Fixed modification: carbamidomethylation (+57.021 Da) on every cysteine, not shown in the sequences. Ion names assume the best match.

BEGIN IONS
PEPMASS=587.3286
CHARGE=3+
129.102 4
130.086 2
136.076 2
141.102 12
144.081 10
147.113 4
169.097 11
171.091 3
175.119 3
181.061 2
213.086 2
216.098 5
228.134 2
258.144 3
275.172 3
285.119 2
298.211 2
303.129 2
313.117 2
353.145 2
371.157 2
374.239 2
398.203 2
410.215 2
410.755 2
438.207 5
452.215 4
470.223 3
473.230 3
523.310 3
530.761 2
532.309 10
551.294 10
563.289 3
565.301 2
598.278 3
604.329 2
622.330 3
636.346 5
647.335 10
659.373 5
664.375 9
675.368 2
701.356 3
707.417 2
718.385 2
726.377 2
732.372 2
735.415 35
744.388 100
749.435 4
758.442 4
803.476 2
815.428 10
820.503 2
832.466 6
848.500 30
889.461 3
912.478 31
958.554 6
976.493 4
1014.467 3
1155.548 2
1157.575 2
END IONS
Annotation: 147.113 -> y1; 275.172 -> y2; 374.239 -> y3; 532.309 -> y5; 647.335 -> y6; 744.388 -> y7; 815.428 -> y8; 912.478 -> y9; 438.207 -> b4; 551.294 -> b5; 664.375 -> b6; 735.415 -> b7; 848.500 -> b8; 129.102 -> y1-H2O; 130.086 -> y1-NH3; 258.144 -> y2-NH3; 726.377 -> y7-H2O; 718.385 -> b7-NH3; 410.215 -> a4; 707.417 -> a7; 820.503 -> a8; 141.102 -> internal PA-CO; 169.097 -> internal PA; 213.086 -> internal PD; 228.134 -> internal VQ; 298.211 -> internal ILA; 371.157 -> internal PDGT; 470.223 -> internal PDGTV
First choice: VNSHILALPAPDGTVQK (prob. 99%)
Elemental formula: C78H130N22O24; Calculated mass: 1758.9628 Da; Precursor mass error: +0.6 ppm; Explained intensity: 73%; Backbone bonds with an ion: 12 of 16; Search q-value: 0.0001; Precursor neutral mass: 1758.964 Da; Order taken from the database: V1-H4, G13-T14

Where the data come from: This one is from Arabidopsis thaliana. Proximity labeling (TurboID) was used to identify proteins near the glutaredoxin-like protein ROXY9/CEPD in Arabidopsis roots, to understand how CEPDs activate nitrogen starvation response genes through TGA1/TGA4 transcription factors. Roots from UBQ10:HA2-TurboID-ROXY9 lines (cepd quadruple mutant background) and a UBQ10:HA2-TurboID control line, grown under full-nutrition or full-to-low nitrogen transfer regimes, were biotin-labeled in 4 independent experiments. Sample details: strain: Col-0; material: root; treatment: biotin 150 µM, 1 h; extract: streptavidin pull-down of biotinylated proteins. The digesting enzyme was trypsin. Instrument: Q Exactive HF. Fragment m/z values are singly charged equivalents where a charge could be assigned, and as recorded otherwise.